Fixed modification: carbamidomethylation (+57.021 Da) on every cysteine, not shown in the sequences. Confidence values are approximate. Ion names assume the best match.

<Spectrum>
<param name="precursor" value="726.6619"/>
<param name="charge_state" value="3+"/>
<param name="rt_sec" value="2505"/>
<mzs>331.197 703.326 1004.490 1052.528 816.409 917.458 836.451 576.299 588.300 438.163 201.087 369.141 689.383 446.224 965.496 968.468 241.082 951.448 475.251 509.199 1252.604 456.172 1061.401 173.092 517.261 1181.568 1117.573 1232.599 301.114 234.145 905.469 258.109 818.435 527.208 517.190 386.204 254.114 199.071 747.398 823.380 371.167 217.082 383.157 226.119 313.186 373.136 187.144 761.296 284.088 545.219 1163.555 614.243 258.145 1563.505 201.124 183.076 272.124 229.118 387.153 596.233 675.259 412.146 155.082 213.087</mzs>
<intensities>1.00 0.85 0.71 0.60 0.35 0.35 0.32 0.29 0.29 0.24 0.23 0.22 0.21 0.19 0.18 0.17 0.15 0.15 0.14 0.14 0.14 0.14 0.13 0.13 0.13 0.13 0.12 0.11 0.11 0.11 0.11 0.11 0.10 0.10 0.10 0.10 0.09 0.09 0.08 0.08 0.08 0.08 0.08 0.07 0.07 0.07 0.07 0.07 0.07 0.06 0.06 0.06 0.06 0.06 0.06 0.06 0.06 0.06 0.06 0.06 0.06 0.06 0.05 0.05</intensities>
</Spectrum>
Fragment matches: 234.145 y2, 331.197 y3, 446.224 y4, 517.261 y5, 588.300 y6, 703.326 y7, 816.409 y8, 917.458 y9, 1004.490 y10, 1117.573 y11, 1232.599 y12, 387.153 b3, 545.219 b5, 761.296 b7, 1061.401 b10, 313.186 y3-H2O, 951.448 y19-H2O^2+, 241.082 b2-H2O, 369.141 b3-H2O, 456.172 b4-H2O, 527.208 b5-H2O, 614.243 b6-H2O, 199.071 int SE-H2O, 201.124 int LS, 213.087 int DP, 217.082 int SE, 229.118 int DL, 258.109 int EQ, 301.114 int GQD, 373.136 int DAAD
Top candidate: EEQSASEGQDLSTIDAADPSK
Probability correct: 99%
Other contenders: none
Modified residues: none | Calculated mass: 2176.9608 Da | Error: +1.4 ppm | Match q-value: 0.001 | Stretches of unproven order: E1-Q3, S4-A5, S6-E7, G8-Q9, S20-K21

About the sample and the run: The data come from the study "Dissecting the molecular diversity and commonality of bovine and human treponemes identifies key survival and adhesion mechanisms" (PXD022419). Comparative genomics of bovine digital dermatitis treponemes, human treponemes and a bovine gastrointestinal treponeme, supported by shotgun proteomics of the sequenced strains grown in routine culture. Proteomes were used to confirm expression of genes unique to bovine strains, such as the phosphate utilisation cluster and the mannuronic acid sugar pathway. Recorded for this sample: organism: Treponema phagedenis; material: cell pellet. The enzyme used for digestion was trypsin. Measurements were performed with Q Exactive as the instrument.